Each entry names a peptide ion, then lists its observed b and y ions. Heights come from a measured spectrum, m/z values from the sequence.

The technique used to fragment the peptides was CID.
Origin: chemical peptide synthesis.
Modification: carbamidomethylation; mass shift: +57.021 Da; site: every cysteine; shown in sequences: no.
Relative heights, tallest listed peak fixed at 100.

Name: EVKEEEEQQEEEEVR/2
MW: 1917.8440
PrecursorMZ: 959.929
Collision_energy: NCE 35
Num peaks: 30
274.187 8 y2
357.213 2 b3
403.230 12 y3
486.256 9 b4
532.273 24 y4
615.298 8 b5
652.784 1 y10^2
661.315 31 y5
717.305 2 y11^2
744.341 11 b6
781.826 2 y12^2
790.358 39 y6
845.874 100 y13^2
872.873 4 b14^2
873.384 12 b7
895.408 92 y14^2
918.416 49 y7
1001.442 6 b8
1046.475 56 y8
1129.501 11 b9
1175.517 73 y9
1258.543 11 b10
1304.560 67 y10
1387.586 13 b11
1433.603 61 y11
1516.629 16 b12
1562.645 56 y12
1645.671 15 b13
1690.740 2 y13
1744.740 12 b14

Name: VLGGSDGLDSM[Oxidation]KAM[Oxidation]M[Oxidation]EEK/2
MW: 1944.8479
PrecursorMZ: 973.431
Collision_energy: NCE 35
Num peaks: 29
405.198 5 y3
529.262 32 b6
552.233 16 y4
624.300 11 b13^2
697.818 11 b14^2
699.367 32 b8
709.304 37 y12^2
766.818 11 y13^2
770.306 63 y6
771.336 16 b15^2
814.394 68 b9
835.857 84 b16^2
838.844 26 y15^2
867.355 79 y16^2
898.401 53 y7
900.378 95 b17^2
901.426 26 b10
923.897 53 y17^2
1045.436 11 y8
1132.468 95 y9
1176.557 21 b12
1247.594 47 b13
1360.579 11 y11
1394.629 21 b14
1417.601 100 y12
1532.628 5 y13
1670.707 26 b16
1733.703 16 y16
1799.750 5 b17